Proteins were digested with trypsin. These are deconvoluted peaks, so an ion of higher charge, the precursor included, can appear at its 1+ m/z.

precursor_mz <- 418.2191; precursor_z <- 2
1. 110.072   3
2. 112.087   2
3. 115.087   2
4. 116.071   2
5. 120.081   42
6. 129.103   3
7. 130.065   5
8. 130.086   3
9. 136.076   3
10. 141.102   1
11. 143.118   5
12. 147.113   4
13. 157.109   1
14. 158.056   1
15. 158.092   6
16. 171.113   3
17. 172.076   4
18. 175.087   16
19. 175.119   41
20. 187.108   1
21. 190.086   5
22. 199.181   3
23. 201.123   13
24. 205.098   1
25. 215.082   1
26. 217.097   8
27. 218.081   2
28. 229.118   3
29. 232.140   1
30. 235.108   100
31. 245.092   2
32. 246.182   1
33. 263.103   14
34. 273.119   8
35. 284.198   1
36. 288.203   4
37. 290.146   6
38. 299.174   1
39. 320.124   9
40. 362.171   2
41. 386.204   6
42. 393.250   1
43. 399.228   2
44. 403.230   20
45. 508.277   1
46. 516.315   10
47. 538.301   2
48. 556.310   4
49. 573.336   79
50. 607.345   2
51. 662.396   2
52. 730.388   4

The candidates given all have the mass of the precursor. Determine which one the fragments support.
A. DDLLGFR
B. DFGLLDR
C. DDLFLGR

Selected: B, DFGLLDR. Matching b and y ions: 1 for A, 7 for B and 2 for C.

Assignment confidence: 0.95
Peak assignments: 112.087 is immonium R-NH3; 120.081 is immonium F; 143.118 is int. GL-CO; 157.109 is y1-H2O+; 158.092 is y1-NH3+; 171.113 is int. GL; 175.119 is y1+; 201.123 is int. LD-CO; 205.098 is int. FG; 229.118 is int. LD; 235.108 is a2+; 245.092 is b2-H2O+; 263.103 is b2+; 273.119 is y2-NH3+; 284.198 is int. GLL; 290.146 is y2+; 320.124 is b3+; 386.204 is y3-NH3+; 403.230 is y3+; 516.315 is y4+; 556.310 is y5-NH3+; 573.336 is y5+